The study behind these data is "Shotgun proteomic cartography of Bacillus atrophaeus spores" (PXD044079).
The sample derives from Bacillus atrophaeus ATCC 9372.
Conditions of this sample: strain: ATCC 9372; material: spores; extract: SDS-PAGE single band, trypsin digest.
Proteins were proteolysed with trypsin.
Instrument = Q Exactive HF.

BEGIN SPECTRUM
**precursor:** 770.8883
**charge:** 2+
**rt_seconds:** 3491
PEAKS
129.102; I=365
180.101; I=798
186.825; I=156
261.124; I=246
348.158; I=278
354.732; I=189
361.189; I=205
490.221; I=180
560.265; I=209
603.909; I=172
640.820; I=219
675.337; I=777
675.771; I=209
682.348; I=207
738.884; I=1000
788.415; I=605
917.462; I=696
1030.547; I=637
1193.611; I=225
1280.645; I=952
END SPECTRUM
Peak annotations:
361.189,y3 +EGR
490.221,y4 +E
675.337,y6 +GK
788.415,y7 +I
917.462,y8 +E
1030.547,y9 +I
1193.611,y10 +Y
1280.645,y11 +S
640.820,y11++
261.124,b2 +IM[Oxidation]
348.158,b3 +S
738.884,p-CH4SO++
Sequence: IM[Oxidation]SYIEIGKEEGR
Estimated probability: 99%
Also possible: none in contention
Modified residues: oxidation on M2
Theoretical neutral mass: 1539.7603 Da
Bonds covered: 8 of 12
Precursor neutral mass: 1539.762 Da
Order taken from the database: I1-M2, G8-K9, E11-R13